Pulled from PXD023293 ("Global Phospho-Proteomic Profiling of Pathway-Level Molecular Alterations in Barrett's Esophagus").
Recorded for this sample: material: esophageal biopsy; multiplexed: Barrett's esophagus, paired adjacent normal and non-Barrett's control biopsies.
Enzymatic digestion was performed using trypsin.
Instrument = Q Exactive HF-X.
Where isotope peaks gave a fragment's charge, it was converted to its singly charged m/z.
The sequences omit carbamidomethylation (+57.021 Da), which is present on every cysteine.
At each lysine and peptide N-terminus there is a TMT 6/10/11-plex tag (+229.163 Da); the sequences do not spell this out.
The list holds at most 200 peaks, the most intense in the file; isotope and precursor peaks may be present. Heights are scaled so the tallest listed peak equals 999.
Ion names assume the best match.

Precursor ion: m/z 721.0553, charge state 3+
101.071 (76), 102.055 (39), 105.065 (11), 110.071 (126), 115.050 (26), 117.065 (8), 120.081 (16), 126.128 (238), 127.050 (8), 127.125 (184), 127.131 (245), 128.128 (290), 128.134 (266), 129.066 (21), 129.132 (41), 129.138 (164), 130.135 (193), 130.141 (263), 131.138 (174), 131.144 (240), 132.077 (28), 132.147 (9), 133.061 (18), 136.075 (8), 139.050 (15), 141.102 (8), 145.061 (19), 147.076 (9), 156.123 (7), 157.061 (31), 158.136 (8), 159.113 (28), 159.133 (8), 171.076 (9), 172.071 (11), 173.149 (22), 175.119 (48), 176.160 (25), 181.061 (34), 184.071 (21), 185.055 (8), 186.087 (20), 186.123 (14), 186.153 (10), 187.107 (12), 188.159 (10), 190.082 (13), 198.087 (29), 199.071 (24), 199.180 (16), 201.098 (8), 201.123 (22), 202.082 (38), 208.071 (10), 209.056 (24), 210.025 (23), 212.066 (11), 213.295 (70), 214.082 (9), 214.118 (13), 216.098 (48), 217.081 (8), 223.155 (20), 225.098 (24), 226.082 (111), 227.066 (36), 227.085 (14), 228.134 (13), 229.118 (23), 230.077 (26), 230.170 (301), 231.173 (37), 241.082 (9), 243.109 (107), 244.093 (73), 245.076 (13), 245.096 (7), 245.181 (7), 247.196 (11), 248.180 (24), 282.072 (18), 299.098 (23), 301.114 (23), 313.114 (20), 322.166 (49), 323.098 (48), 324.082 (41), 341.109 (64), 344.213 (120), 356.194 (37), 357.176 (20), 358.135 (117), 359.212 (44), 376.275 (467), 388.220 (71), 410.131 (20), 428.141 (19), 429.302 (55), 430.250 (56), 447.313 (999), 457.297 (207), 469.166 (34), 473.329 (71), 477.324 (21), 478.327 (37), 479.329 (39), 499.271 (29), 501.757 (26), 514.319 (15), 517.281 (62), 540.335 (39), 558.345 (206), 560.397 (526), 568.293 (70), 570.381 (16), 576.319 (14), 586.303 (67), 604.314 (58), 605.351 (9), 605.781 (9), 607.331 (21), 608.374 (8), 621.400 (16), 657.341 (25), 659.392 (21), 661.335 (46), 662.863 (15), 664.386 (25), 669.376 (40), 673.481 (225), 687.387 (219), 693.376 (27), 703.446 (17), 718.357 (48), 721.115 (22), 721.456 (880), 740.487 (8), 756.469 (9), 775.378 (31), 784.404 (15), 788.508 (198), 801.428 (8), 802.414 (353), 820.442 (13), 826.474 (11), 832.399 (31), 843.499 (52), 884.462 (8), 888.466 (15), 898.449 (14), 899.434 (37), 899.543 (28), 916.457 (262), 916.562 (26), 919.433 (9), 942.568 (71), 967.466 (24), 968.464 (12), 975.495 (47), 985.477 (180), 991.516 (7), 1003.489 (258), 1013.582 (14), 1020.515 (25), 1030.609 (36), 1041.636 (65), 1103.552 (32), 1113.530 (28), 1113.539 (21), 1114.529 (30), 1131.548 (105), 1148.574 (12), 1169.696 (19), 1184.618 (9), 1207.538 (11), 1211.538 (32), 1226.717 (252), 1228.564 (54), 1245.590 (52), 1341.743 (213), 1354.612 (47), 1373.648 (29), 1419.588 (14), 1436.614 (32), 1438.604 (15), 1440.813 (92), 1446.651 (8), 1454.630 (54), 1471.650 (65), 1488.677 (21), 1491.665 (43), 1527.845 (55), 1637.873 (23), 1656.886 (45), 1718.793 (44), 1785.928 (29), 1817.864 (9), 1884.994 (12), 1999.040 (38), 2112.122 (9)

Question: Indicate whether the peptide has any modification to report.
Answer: No, none.

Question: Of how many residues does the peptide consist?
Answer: The peptide has 15 residues.

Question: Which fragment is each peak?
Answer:
376.28	y1 +K
447.31	y2 +A
560.40	y3 +I
673.48	y4 +L
788.51	y5 +D
916.56	y6 +Q
1030.61	y7 +N
344.21	b1 +N
457.30	b2 +L
558.35	b3 +T
687.39	b4 +E
802.41	b5 +D
916.46	b6 +N
1003.49	b7 +S
1131.55	b8 +Q
1245.59	b9 +N
1373.65	b10 +Q
1488.68	b11 +D
899.54	y6-NH3
1013.58	y7-NH3
1341.74	y10-H2O
540.34	b3-H2O
669.38	b4-H2O
784.40	b5-H2O
898.45	b6-H2O
899.43	b6-NH3
985.48	b7-H2O
1113.53	b8-H2O
1114.53	b8-NH3
1228.56	b9-NH3
1471.65	b11-NH3
429.30	a2
659.39	a4
888.47	a6
975.50	a7
1103.55	a8
184.07	internal NS-H2O
198.09	internal SQ-H2O
201.12	internal DL-CO
202.08	internal NS
216.10	internal SQ
217.08	internal ED-CO
227.07	internal ED-H2O
229.12	internal DL
230.08	internal DN
243.11	internal QN
244.09	internal QD
245.08	internal ED
357.18	internal QDL
358.14	internal NQD
101.07	imm. Q
102.06	imm. E
230.17	tag ion
126.13	reporter
127.13	reporter
127.13	reporter
128.13	reporter
128.13	reporter
129.13	reporter
129.14	reporter
130.14	reporter
130.14	reporter
131.14	reporter
131.14	reporter
132.15	reporter isotope
231.17	tag ion isotope
245.10	internal QD isotope

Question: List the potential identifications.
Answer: NLTEDNSQNQDLIAK
ID confidence: almost certain
Other candidates: none close

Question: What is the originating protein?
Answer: Ataxin-10 (ATXN10, Q9UBB4), residues 424 to 438.

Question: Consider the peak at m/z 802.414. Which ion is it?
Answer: The peak at m/z 802.414 is assigned to b5, which represents the first 5 residues (NLTED), charge 1+.